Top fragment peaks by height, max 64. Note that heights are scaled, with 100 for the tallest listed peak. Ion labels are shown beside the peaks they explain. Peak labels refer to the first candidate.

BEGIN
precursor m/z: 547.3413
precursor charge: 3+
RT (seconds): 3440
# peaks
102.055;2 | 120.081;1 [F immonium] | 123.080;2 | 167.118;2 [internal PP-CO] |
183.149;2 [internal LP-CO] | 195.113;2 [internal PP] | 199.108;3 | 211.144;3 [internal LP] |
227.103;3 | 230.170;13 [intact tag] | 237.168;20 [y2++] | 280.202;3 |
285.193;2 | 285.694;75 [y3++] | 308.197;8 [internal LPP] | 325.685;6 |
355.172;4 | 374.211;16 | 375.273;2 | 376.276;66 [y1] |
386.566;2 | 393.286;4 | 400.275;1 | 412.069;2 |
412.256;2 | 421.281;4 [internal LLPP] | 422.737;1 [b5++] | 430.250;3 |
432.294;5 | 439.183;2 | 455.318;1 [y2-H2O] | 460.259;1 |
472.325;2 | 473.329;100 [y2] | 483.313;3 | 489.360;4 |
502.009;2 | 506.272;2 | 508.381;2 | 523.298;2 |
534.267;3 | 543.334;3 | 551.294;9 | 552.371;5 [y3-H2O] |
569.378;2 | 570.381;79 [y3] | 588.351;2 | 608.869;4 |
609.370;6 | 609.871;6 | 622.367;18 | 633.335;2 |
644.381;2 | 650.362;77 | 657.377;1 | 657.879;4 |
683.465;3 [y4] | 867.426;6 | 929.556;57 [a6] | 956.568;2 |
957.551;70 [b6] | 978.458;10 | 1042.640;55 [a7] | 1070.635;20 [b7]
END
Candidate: [+229.1629]-AFRSH[+15.9949]LLPPK[+229.1629]
Chance of being right: 0.45
Measured neutral mass: 1639.002 Da

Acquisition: The sample is from Mus musculus. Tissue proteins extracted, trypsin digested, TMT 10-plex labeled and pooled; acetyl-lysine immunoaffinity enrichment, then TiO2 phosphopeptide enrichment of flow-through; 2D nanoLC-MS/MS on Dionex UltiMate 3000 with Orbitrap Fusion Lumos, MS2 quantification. Experimental condition: strain: C57BL/6J; material: quadriceps muscle; extract: TiO2 phosphopeptide enrichment (acetyl-lysine flow-through); sex: male; mixed groups: young, aged, aged + Corylin, pooled reference. enzyme=trypsin. The peptides were measured on Orbitrap Fusion Lumos.